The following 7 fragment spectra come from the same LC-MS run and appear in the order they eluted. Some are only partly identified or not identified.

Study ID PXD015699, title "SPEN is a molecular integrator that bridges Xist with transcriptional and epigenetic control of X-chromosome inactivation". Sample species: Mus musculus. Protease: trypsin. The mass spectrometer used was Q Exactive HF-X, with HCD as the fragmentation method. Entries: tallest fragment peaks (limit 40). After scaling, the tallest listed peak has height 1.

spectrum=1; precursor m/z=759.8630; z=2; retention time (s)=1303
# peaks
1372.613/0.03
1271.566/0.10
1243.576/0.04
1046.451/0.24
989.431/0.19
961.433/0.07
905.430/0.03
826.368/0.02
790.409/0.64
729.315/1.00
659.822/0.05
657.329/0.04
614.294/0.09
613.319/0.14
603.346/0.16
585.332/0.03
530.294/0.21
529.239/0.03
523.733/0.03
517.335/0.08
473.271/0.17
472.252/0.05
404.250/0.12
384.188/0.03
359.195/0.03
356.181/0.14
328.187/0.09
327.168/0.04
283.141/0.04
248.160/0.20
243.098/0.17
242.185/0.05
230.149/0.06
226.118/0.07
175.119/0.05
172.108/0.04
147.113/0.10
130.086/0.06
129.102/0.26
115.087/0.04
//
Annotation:
y(1) 147.113
y(2) 248.160
y(4) 473.271
y(5) 530.294
y(7) 790.409
y(8) 905.430
y(11)^2 659.822
b(5) 614.294
b(6) 729.315
b(7) 826.368
b(8) 989.431
b(9) 1046.451
b(9)^2 523.733
b(11) 1271.566
b(12) 1372.613
y(1)-18 129.102
y(1)-17 130.086
y(2)-18 230.149
y(3)-17 359.195
a(8) 961.433
a(11) 1243.576
int PQ 226.118
int GPQ 283.141
int PQT 327.168
int GPQT 384.188
int RQED 529.239
Likeliest peptide: AERQEDPYGPQTK 99%
Precursor error: +0.3 ppm
Cleavages seen: 8 of 12
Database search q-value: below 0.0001
Taxon: Mus musculus
Observed mass: 1517.711 Da

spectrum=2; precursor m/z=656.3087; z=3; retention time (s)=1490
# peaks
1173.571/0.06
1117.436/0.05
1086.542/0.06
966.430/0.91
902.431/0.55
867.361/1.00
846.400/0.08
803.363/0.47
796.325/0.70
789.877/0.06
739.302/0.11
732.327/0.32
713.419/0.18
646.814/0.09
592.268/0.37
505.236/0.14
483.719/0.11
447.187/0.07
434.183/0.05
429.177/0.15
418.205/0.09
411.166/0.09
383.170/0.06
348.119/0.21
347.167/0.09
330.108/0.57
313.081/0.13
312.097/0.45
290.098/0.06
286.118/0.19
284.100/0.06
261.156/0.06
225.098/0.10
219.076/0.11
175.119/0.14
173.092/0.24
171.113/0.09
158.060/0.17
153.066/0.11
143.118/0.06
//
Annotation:
y(2) 261.156
y(6) 713.419
y(15)^2 789.877
b(3) 290.098
b(12) 1117.436
b(8)-18 739.302
Likeliest peptide: SSDVHSSGSSDAHPLLENK 90%
Precursor error: +0.7 ppm
Cleavages seen: 5 of 18
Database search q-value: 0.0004
Taxon: Mus musculus
Observed mass: 1965.904 Da

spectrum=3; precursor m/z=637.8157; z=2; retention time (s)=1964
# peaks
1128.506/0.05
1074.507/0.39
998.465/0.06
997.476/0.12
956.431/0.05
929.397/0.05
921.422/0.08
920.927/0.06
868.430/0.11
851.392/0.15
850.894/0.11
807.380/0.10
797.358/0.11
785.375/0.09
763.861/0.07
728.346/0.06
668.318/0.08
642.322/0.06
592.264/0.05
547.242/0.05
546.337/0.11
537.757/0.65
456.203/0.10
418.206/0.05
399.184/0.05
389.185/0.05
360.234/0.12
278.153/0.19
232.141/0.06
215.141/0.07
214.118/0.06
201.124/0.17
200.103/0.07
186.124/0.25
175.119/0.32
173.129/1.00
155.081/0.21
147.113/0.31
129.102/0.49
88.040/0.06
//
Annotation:
y(1) 147.113
y(2) 278.153
y(9) 1074.507
y(9)^2 537.757
b(2) 201.124
b(8) 868.430
b(9) 997.476
b(10) 1128.506
y(1)-18 129.102
y(3)-18 389.185
a(2) 173.129
int PMRPAD 668.318
Imm-D 88.040
Likeliest peptide: SIPMRPADEMK 90%
Precursor error: +0.8 ppm
Cleavages seen: 4 of 10
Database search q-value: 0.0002
Taxon: Mus musculus
Observed mass: 1273.617 Da

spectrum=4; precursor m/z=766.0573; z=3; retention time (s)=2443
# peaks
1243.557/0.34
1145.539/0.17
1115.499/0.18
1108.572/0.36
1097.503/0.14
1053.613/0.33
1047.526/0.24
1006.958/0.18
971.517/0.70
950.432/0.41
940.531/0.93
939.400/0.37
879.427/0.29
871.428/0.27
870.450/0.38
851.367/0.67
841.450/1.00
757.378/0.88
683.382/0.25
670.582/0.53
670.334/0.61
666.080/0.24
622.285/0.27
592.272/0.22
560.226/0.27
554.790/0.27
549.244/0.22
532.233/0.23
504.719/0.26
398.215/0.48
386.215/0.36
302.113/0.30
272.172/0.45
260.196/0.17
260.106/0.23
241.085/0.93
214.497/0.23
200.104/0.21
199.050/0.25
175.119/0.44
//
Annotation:
y(3) 398.215
y(6) 683.382
y(8) 841.450
y(9) 940.531
y(10) 1053.613
b(11) 1115.499
b(12) 1243.557
b(12)^2 622.285
y(20)-18^2 1047.526
b(9)-18 939.400
b(11)-18 1097.503
b(11)-18^2 549.244
Likeliest peptide: ALQHMAAM[Oxidation]SSAQIVSATAIHNK 55%; or ALQHM[Oxidation]AAMSSAQIVSATAIHNK 35%
Taxon: Mus musculus
Observed mass: 2295.150 Da

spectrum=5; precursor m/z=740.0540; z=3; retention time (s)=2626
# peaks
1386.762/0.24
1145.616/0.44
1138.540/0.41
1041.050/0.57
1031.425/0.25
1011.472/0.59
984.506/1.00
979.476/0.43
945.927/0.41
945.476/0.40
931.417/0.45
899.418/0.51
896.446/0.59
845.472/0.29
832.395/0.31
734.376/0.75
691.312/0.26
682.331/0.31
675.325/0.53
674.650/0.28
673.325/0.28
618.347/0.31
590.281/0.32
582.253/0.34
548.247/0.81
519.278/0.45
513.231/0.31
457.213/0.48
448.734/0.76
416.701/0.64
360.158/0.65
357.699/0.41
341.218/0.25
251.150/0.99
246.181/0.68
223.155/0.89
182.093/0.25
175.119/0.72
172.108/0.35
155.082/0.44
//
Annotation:
y(2) 246.181
y(5) 519.278
y(6) 618.347
y(8) 845.472
y(11) 1145.616
y(13) 1386.762
y(18)^2 984.506
y(19)^2 1041.050
b(2) 251.150
b(5) 582.253
b(6)^2 360.158
b(7) 832.395
b(7)^2 416.701
b(8) 945.476
a(2) 223.155
prec-17^3 734.376
Likeliest peptide: HLDESHLLQGDKNLVGSEVK 99%
Precursor error: +0.5 ppm
Cleavages seen: 11 of 19
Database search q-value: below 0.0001
Taxon: Mus musculus
Observed mass: 2217.140 Da

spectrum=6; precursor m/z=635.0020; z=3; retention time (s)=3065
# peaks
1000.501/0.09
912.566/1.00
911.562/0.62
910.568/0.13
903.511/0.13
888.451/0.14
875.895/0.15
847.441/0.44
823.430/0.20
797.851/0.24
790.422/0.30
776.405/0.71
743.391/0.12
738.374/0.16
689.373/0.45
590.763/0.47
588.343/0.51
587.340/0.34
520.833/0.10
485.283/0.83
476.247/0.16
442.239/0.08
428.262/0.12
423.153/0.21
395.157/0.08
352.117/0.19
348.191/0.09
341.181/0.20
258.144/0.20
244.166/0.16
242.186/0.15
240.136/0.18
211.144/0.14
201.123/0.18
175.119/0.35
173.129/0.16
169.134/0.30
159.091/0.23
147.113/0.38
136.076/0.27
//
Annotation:
y(1) 147.113
y(3) 348.191
y(4) 476.247
y(6) 790.422
y(7) 903.511
y(12)^2 738.374
y(14)^2 823.430
b(2) 258.144
b(7) 743.391
b(9) 1000.501
b(2)-18 240.136
int LWK 428.262
Imm-W 159.091
Likeliest peptide: KEAVSDLEQLWKQNSK 99%
Precursor error: -0.3 ppm
Cleavages seen: 8 of 15
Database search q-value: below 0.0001
Taxon: Mus musculus
Observed mass: 1901.984 Da

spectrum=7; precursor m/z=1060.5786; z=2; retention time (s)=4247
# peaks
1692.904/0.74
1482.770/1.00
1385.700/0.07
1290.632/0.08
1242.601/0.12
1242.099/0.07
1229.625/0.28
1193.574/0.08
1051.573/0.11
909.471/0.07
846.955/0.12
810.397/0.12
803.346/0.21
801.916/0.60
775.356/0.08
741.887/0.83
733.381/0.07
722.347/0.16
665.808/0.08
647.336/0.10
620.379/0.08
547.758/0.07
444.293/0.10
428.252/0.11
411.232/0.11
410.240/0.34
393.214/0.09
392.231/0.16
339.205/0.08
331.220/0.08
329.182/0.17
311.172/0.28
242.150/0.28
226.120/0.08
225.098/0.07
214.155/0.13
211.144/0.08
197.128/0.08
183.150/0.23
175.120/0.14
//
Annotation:
y(1) 175.120
y(4) 444.293
y(15) 1482.770
y(15)^2 741.887
y(17) 1692.904
y(17)^2 846.955
b(2) 242.150
b(3) 329.182
b(4) 428.252
y(15)-17^2 733.381
b(3)-18 311.172
b(4)-18 410.240
b(6)-18 620.379
a(2) 214.155
prec-18^2 1051.573
int PI-28 183.150
int VP 197.128
int PI 211.144
Likeliest peptide: QLSVPIPGGSNGDVQQVGVIR 90%
Precursor error: +1.9 ppm
Cleavages seen: 6 of 20
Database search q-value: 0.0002
Taxon: Mus musculus
Observed mass: 2119.143 Da